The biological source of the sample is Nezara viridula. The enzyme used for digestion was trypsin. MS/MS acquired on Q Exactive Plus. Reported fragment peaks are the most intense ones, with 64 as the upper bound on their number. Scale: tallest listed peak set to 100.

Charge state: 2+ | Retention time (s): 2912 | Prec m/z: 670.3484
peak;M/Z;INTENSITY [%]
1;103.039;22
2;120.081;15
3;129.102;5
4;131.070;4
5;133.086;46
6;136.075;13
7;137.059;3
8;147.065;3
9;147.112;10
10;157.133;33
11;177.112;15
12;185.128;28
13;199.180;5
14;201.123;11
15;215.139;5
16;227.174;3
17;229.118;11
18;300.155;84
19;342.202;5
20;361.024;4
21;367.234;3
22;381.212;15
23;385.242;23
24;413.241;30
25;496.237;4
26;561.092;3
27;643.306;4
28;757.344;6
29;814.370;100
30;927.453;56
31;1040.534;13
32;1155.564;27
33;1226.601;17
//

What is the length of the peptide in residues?
12 residues.

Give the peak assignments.
imm F 120.081 | y1-H2O 129.102 | y1 147.112 | a2 157.133 | b2 185.128 | int. LL-CO 199.180 | int. DL-CO 201.123 | int. LL 227.174 | int. DL 229.118 | b3 300.155 | int. DLL 342.202 | y3 381.212 | a4 385.242 | b4 413.241 | y4 496.237 | y5 643.306 | y6 757.344 | y7 814.370 | y8 927.453 | y9 1040.534 | y10 1155.564 | y11 1226.601

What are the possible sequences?
IADLLGNFDSFK
Estimated confidence: 0.99